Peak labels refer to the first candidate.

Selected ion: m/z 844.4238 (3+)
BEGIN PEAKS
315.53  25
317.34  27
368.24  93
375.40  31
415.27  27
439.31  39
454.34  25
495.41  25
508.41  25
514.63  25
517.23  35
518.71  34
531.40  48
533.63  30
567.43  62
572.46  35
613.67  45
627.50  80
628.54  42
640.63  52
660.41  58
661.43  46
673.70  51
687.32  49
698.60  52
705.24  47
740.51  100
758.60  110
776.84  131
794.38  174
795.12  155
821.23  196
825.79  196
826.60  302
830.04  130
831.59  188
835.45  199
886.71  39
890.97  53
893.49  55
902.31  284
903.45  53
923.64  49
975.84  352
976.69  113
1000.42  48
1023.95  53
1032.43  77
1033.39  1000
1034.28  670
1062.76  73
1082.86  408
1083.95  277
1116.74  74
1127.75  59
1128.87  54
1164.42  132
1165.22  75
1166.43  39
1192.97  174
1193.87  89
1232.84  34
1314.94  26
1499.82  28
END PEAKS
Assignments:
317.34: y3 +GLK
531.40: y5 +LT
660.41: y6 +E
758.60: y13^2+
794.38: y14^2+ +A
902.31: y16^2+ +ES
975.84: y17^2+ +F
1033.39: y18^2+ +D
1082.86: y19^2+ +V
1164.42: y20^2+ +Y
776.84: y20^3+
368.24: b3 +FGY
687.32: b12^2+
826.60: y8-H2O
835.45: b14-H2O^2+
1192.97: y21^2+ or b21^2+
ID: FGYVDFESAEDLE(+57.02)KALELTGLK
How sure: less likely
Lower-ranked matches: FGYVDFESAEDLEK(+57.02)ALELTGLK (less likely); FGYVDFESAE(+57.02)DLEKALELTGLK (less likely); FGYVDFESAED(+57.02)LEKALELTGLK (less likely)

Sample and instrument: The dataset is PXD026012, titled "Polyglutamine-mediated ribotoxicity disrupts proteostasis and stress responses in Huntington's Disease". The study's record names Homo sapiens and Mus musculus. Recorded for this sample: method: CID, ion trap MS/MS peak list (MaxQuant). Digestion of the proteins employed trypsin. Expect fragment mass errors of up to 0.5 m/z.